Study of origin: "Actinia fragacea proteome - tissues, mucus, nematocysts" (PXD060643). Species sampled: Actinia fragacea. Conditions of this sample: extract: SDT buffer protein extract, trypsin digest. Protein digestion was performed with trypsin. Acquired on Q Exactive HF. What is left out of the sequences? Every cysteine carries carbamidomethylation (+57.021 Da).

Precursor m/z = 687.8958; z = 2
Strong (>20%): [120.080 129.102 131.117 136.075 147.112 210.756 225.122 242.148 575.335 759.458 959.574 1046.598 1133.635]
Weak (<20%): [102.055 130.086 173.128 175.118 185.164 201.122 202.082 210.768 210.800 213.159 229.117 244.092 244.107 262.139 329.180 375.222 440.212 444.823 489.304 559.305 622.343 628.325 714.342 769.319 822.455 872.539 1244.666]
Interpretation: LQSSSLALSLIDK
P(correct): 0.99
Close rivals: none found
Formula: C60H107N15O21 | Mass error: +0.3 ppm | Intensity explained: 63% | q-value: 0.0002 | Observed mass: 1373.777 Da | Order not shown by the fragments: L1-Q2, A7-L8, S9-L10
Explained peaks: {"y11": 1133.635, "b2": 242.148, "y7": 759.458, "y5": 575.335, "y10": 1046.598, "b2-NH3": 225.122, "y9": 959.574, "y1-H2O": 129.102, "y1": 147.112, "int(SL-CO)": 173.128, "y12-H2O²⁺": 622.343, "y2": 262.139, "int(SL)": 201.122, "y3": 375.222, "b3": 329.180, "int(ID)": 229.117, "y1-NH3": 130.086, "y8": 872.539, "y12-NH3": 1244.666}